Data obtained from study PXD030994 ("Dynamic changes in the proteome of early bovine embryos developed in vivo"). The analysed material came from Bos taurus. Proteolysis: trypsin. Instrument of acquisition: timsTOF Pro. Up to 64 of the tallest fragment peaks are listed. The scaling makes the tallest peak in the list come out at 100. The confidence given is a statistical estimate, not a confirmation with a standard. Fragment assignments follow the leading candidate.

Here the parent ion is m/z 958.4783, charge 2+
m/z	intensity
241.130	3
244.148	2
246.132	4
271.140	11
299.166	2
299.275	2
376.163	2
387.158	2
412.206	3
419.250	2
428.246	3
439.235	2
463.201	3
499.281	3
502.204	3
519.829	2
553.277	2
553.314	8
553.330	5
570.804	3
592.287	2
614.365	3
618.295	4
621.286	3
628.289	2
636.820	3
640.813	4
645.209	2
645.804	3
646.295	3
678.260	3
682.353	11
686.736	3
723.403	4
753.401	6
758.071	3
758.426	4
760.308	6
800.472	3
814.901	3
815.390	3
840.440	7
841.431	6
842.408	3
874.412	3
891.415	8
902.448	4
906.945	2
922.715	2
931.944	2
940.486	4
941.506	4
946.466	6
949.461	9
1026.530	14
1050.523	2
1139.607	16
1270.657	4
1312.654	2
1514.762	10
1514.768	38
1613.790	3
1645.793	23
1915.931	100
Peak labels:
mz,ion
271.140,b3
553.314,y4
628.289,b6-H2O
646.295,b6
682.353,y5
753.401,y6
760.308,b7-NH3
814.901,y14-NH3++
840.440,y7
949.461,precursor-H2O++
1026.530,y9
1139.607,y10
1270.657,y11
1514.768,y13
1613.790,b15
1645.793,y14
1915.931,precursor
Suggested sequence: NGVMPFMLSVSAEHLQR, firm, 99%
Modified residues: none | Chemical formula: C83H134N24O24S2 | Theoretical neutral mass: 1914.9444 Da | Explained intensity: 64% | Neutral mass: 1914.942 Da